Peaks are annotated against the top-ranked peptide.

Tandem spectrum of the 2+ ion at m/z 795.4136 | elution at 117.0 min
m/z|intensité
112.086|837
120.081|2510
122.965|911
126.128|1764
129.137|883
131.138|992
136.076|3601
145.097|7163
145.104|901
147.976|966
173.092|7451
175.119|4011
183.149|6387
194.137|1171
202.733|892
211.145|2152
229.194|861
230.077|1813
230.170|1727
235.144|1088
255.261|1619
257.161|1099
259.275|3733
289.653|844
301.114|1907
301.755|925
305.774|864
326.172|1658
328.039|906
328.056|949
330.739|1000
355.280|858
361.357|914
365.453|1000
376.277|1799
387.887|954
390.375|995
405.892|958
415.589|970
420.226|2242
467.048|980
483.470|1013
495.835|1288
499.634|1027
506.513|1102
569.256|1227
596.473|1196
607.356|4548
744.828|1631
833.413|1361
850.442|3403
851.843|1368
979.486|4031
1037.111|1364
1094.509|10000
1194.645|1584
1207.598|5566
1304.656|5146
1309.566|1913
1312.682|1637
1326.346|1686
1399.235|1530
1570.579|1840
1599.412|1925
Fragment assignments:
y1 +R 175.12
y5 607.36
y7 +NE 850.44
y8 +E 979.49
y9 +D 1094.51
y10 +L 1207.60
y11 +P 1304.66
b2 +TA 173.09
y2-NH3 257.16
y3-NH3 420.23
y7-NH3 833.41
a2 145.10
internal LP-CO 183.15
internal LP 211.15
internal NEG 301.11
internal PLD 326.17
internal PLDEN 569.26
immonium R-NH3 112.09
immonium Y 136.08
Best candidate: TALPLDENEGIYVR - 50%; alternatively TAIPLDENEGIYVR - 50%
I/L variants: identical fragment masses.

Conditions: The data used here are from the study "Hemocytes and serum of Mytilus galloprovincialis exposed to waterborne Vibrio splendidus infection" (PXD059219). Sample: Mytilus galloprovincialis. Sample conditions: run type: fraction series; material: hemocytes; tmt mix: 5 control and 5 Vibrio splendidus infected pools; fraction: high pH fraction 1. The protein sample was treated with trypsin for digestion. Instrument for these spectra: LTQ Orbitrap Elite.